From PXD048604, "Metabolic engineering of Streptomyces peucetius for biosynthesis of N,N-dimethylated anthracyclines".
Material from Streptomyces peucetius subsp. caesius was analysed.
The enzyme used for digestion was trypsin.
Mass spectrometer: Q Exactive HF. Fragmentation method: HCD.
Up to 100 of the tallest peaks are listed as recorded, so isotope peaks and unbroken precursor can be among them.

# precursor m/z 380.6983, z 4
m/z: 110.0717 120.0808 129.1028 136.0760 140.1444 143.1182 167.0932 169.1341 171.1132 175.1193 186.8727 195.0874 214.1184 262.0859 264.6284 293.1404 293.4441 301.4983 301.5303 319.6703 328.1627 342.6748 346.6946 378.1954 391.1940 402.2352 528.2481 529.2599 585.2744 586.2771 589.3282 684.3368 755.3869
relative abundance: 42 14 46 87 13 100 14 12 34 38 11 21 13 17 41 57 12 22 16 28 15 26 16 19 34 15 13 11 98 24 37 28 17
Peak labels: y1 = 175.1193, y3 = 391.1940, y4 = 528.2481, y4(2+) = 264.6284, y5 = 585.2744, y5(2+) = 293.1404, y6 = 684.3368, y6(2+) = 342.6748, y7 = 755.3869, y7(2+) = 378.1954, internal VA-CO = 143.1182, internal GH-CO = 167.0932, internal VA = 171.1132, internal GH = 195.0874, internal C[+57.0215]T = 262.0859, immonium H = 110.0717, immonium Y = 136.0760, y5 13C = 586.2771
Match: LKC[+57.0215]TYVAVGHSER
Chance of being right: 99%
Calculated monoisotopic mass: 1518.7613 Da; Mass error: +1.8 ppm; Share of listed intensity explained: 72%; Bond coverage: 6 of 12; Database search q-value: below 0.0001; Precursor neutral mass: 1518.764 Da; Order not fixed by the main ion series: L1-V6, S11-E12